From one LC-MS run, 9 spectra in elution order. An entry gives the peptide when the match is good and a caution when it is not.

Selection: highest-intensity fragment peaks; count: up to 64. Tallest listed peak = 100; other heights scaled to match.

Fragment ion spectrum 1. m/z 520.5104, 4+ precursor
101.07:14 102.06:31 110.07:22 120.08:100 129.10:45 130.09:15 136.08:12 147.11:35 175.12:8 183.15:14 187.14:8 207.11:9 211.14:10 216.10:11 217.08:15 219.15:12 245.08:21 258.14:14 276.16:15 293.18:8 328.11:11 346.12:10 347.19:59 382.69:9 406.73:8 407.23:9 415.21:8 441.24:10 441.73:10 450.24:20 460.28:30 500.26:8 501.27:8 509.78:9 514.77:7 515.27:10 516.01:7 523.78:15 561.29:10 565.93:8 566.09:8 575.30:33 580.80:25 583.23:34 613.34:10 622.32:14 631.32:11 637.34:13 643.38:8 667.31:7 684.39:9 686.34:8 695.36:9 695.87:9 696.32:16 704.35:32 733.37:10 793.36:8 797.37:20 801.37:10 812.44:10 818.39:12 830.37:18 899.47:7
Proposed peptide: SKHFLAQSFNTNEDIAEK 99%
PTMs: none
Formula: C91H139N25O31
Precursor error: +2.7 ppm
Fragment annotation:
120.08 → imm(F)
347.19 → y3+
129.10 → y1-H2O+
147.11 → y1+
575.30 → y5+
704.35 → y6+
102.06 → imm(E)
460.28 → y4+
580.80 → b10++
110.07 → imm(H)
245.08 → ED internal
450.24 → b8++
523.78 → b9++
217.08 → ED-CO internal
276.16 → y2+
130.09 → y1-NH3+
101.07 → imm(Q)
622.32 → b11-H2O++
258.14 → y2-H2O+
818.39 → y7+
216.10 → QS internal
631.32 → b11++
812.44 → b7+
801.37 → y7-NH3+
613.34 → b5+
684.39 → b6+
686.34 → y6-H2O+
406.73 → b7++
500.26 → b4+
899.47 → b8+
514.77 → b9-H2O++

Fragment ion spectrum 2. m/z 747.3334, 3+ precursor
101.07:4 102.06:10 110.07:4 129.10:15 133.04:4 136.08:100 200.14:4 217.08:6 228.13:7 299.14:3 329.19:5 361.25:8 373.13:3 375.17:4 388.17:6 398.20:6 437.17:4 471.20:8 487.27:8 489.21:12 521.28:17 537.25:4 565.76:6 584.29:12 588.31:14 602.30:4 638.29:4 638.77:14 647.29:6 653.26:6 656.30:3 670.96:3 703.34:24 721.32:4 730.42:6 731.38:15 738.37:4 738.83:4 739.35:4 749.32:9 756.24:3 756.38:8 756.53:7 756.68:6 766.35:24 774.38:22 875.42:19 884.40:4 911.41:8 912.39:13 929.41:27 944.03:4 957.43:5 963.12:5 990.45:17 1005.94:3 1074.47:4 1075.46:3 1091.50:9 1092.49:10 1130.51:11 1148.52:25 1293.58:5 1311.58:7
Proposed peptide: QHGN(deam)TGGLYYGTDTADTGTGPR 90%
PTMs: deamidation on N4
Formula: C93H138N28O37
Precursor error: +0.3 ppm
Fragment annotation:
136.08 → imm(Y)
929.41 → b9+
1148.52 → y12+
703.34 → y7+
766.35 → b8+
774.38 → y8+
875.42 → y9+
990.45 → y10+
588.31 → y6+
912.39 → b9-NH3+
1130.51 → y12-H2O+
749.32 → b8-NH3+
1091.50 → y11+
487.27 → y5+
911.41 → b9-H2O+
1311.58 → y13+
228.13 → GGL internal
217.08 → N(deam)T internal
647.29 → y13-H2O++
565.76 → y12-H2O++
653.26 → b7+
1293.58 → y13-H2O+
329.19 → y3+
110.07 → imm(H)
101.07 → a1+
537.25 → y11-H2O++
1074.47 → b10-H2O+
375.17 → b8-NH3++
437.17 → YGTD internal
1075.46 → b10-NH3+
656.30 → y13++

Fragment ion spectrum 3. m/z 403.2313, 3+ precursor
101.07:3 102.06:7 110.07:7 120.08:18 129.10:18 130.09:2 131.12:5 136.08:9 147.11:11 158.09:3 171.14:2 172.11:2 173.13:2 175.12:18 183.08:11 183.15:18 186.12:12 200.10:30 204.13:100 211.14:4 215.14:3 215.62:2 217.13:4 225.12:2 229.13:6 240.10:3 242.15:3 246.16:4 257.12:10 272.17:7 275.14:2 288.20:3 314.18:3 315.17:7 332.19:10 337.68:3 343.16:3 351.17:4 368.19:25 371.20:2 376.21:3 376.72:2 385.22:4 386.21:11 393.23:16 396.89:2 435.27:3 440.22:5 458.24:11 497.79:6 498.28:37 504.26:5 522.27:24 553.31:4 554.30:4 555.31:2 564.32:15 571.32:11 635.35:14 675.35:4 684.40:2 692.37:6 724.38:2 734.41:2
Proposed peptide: KQNSLLEFAR with an M+2 precursor 99%
PTMs: none
Formula: C53H88N16O16
Fragment annotation:
522.27 → y4+
175.12 → y1+
120.08 → b2-H2O++
393.23 → y3+
635.35 → y5+
571.32 → b5+
458.24 → b4+
102.06 → imm(E)
315.17 → NSL internal
229.13 → y2-NH3+
504.26 → y4-H2O+
440.22 → b4-H2O+
246.16 → y2+
554.30 → b5-NH3+
553.31 → b5-H2O+
158.09 → y1-NH3+
101.07 → imm(Q)
684.40 → b6+
371.20 → b3+

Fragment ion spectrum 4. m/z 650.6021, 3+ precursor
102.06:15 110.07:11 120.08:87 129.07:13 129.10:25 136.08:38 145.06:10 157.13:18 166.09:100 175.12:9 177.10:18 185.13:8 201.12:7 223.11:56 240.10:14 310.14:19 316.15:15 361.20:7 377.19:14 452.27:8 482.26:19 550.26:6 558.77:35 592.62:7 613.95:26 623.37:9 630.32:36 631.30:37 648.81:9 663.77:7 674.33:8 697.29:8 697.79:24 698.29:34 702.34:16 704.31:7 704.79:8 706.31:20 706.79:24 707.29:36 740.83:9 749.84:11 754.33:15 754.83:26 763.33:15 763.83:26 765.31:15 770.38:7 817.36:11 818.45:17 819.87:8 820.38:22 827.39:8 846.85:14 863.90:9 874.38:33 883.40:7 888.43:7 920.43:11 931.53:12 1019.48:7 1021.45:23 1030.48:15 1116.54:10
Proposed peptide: EQYSC(cam)DHPP(ox)ASWDWR 20%; EQYSC(cam)DHP(ox)PASWDWR 15%
Fragment annotation (top candidate):
136.08 → imm(Y)
820.38 → y6+
102.06 → a1+
765.31 → y12++
1030.48 → y8+
240.10 → b2-H2O+
846.85 → y13++
110.07 → imm(H)
175.12 → y1+
361.20 → y2+

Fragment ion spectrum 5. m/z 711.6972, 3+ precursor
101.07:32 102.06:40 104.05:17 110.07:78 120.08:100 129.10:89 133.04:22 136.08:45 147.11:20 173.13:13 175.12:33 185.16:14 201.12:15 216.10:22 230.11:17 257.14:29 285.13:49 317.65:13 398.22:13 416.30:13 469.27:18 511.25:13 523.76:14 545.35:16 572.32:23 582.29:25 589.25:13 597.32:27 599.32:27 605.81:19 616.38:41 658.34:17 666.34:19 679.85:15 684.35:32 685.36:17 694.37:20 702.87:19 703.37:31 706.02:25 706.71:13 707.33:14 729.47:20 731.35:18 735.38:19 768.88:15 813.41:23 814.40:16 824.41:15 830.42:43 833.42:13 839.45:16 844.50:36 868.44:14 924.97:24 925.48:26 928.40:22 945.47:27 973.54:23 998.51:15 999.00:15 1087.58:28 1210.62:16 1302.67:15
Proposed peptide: HFLAQSFNTNEDLAEKLR 75%
Fragment annotation:
120.08 → imm(F)
110.07 → imm(H)
285.13 → b2+
616.38 → y5+
102.06 → imm(E)
844.50 → y7+
175.12 → y1+
684.35 → b6+
101.07 → imm(Q)
257.14 → a2+
1087.58 → y9+
597.32 → b5+
945.47 → b8+
706.02 → p-NH3+++
924.97 → y16++
973.54 → y8+
813.41 → b7-H2O+
216.10 → QS internal
729.47 → y6+
666.34 → b6-H2O+
814.40 → b7-NH3+
545.35 → y4+
998.51 → y17++
824.41 → y14-NH3++
768.88 → y13++
1302.67 → y11+
523.76 → b9++
868.44 → y15++
398.22 → b3+
416.30 → y3+

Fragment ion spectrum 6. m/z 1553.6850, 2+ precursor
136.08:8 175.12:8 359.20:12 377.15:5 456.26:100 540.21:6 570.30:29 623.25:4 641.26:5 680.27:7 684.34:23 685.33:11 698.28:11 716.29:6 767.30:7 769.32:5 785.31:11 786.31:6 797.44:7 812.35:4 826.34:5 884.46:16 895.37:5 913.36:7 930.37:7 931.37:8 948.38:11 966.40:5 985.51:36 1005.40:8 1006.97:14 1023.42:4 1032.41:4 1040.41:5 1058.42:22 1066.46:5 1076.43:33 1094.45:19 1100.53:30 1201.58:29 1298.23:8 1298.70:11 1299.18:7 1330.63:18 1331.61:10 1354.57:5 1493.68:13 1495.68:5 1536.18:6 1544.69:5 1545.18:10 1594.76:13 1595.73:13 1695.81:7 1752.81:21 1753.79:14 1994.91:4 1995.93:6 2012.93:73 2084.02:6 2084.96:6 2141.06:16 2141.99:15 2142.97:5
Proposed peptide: GSYSYGTSYGAPYGTTYETN(deam)TSINNPPSR 99%
PTMs: deamidation on N20
Formula: C135H192N34O51
Precursor error: +2.5 ppm
Fragment annotation:
456.26 → y4+
2012.93 → y18+
985.51 → y9+
1076.43 → b11-H2O+
1100.53 → y10+
1201.58 → y11+
570.30 → y5+
684.34 → y6+
1752.81 → y16+
1094.45 → b11+
1330.63 → y12+
884.46 → y8+
1006.97 → y18++
1594.76 → y14+
1493.68 → y13+
359.20 → y3+
785.31 → b8-H2O+
698.28 → b7-H2O+
948.38 → b9-H2O+
1545.18 → p-NH3++
175.12 → y1+
136.08 → imm(Y)
1005.40 → b10-H2O+
1695.81 → y15+
797.44 → y7+
716.29 → b7+
540.21 → b5-H2O+
1995.93 → y18-NH3+
966.40 → b9+
377.15 → b4-H2O+
1066.46 → a11+
1544.69 → p-H2O++
1354.57 → b13+
1994.91 → y18-H2O+
1023.42 → b10+

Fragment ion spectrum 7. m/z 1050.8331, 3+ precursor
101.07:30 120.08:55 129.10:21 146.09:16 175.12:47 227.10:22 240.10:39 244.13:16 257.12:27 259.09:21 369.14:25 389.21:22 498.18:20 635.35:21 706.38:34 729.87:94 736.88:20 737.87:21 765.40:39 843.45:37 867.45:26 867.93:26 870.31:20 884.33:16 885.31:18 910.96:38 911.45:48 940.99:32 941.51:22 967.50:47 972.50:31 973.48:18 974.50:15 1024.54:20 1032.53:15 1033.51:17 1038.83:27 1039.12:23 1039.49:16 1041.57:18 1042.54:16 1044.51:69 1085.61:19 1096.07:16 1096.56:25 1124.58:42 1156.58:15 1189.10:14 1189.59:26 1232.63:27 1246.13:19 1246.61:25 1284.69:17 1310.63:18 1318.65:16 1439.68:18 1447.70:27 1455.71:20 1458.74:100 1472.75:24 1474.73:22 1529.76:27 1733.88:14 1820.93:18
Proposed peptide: no confident match

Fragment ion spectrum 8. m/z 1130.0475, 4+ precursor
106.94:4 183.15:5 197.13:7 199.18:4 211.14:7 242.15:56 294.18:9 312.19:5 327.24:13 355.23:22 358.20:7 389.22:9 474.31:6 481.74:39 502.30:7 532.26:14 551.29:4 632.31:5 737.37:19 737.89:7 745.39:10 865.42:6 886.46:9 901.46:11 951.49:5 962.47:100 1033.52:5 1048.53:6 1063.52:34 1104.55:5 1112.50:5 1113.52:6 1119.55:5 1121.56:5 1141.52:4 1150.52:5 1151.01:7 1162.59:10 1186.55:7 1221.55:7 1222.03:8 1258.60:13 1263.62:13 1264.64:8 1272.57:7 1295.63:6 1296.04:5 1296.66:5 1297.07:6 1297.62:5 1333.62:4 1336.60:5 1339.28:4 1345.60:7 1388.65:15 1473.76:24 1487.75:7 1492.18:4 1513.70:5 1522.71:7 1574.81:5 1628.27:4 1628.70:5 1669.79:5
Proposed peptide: GALIFGDAPNN(deam)MQQFHNQDIFHDLAFTPLTVTPQGEYNVR 20%; GALIFGDAPN(deam)NMQQFHNQDIFHDLAFTPLTVTPQGEYNVR 20%; GALIFGDAPNNMQQFHN(deam)QDIFHDLAFTPLTVTPQGEYNVR 20%; GALIFGDAPNNMQ(deam)QFHNQDIFHDLAFTPLTVTPQGEYNVR 5%
Fragment annotation (top candidate):
962.47 → y8+
242.15 → b3+
481.74 → y8++
1063.52 → y9+
1473.76 → y13+
355.23 → b4+
532.26 → y9++
327.24 → a4+
1162.59 → y10+
745.39 → b8+
294.18 → TPL-H2O internal
1522.71 → b27++
502.30 → b5+
211.14 → PL internal
474.31 → a5+
865.42 → y7+
1669.79 → b30-NH3++
312.19 → TPL internal
1574.81 → y14+
183.15 → PL-CO internal
1513.70 → b27-H2O++
551.29 → y4+

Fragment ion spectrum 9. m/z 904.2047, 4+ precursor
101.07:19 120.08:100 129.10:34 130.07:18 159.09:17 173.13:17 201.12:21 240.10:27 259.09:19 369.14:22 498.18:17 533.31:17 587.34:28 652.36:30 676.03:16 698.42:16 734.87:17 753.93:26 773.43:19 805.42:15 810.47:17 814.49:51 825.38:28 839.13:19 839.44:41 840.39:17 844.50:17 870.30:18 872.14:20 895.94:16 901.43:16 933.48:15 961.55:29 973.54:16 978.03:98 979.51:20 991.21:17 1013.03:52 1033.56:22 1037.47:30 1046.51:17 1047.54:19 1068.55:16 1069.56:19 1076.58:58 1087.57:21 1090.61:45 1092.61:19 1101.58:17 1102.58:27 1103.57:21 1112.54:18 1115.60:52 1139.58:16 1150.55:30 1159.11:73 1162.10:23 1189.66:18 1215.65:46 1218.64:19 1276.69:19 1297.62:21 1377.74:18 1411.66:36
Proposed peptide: QQEEEN(-nh3)EGGSILSGFAPEFLEHAFVVDRQIVR 25%; QQ(-nh3)EEENEGGSILSGFAPEFLEHAFVVDRQIVR 5%; Q(-nh3)QEEENEGGSILSGFAPEFLEHAFVVDRQIVR 5%
Fragment annotation (top candidate):
120.08 → imm(F)
978.03 → y16++
1159.11 → y20++
1115.60 → y19++
1215.65 → y21++
652.36 → y16+++
240.10 → b2-NH3+
369.14 → b3-NH3+
101.07 → a1+
870.30 → b7+
498.18 → b4-NH3+
676.03 → y17+++

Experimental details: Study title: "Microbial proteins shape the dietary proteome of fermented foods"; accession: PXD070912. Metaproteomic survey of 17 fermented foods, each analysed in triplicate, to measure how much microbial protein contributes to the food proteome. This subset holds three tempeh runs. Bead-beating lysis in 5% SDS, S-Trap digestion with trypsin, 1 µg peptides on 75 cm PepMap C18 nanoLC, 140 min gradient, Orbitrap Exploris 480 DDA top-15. Sample conditions: material: tempeh; extract: SDS lysate, S-Trap tryptic peptides. Proteins were proteolysed with trypsin. Instrument: Orbitrap Exploris 480; fragmentation: HCD.